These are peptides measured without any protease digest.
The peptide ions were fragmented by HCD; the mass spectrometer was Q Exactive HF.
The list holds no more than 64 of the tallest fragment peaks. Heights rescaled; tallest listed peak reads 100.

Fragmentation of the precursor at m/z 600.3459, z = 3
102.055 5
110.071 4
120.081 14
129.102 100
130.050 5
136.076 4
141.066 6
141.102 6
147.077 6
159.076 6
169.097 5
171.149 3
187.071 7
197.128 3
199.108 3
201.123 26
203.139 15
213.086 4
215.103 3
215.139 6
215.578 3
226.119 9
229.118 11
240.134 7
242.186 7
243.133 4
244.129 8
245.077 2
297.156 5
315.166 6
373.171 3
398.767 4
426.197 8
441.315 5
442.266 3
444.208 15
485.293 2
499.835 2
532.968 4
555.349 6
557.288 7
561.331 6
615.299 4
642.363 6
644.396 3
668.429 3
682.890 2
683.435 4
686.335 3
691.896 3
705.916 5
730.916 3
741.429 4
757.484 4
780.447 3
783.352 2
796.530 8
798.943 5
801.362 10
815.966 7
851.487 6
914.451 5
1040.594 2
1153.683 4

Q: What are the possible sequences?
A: ADKEIEDLKIKVVDLA, 0.99

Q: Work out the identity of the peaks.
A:
ion	m/z
y2	203.139
y6	644.396
y7	757.484
y9^2	499.835
b2	187.071
b3	315.166
b4	444.208
b5	557.288
b6	686.335
b7	801.362
b8	914.451
b11^2	642.363
b12^2	691.896
b13^2	741.429
b14^2	798.943
b3-H2O	297.156
b4-H2O	426.197
b7-H2O	783.352
b12-H2O^2	682.890
a2	159.076
int DKE	373.171
int KVVD	442.266
imm E	102.055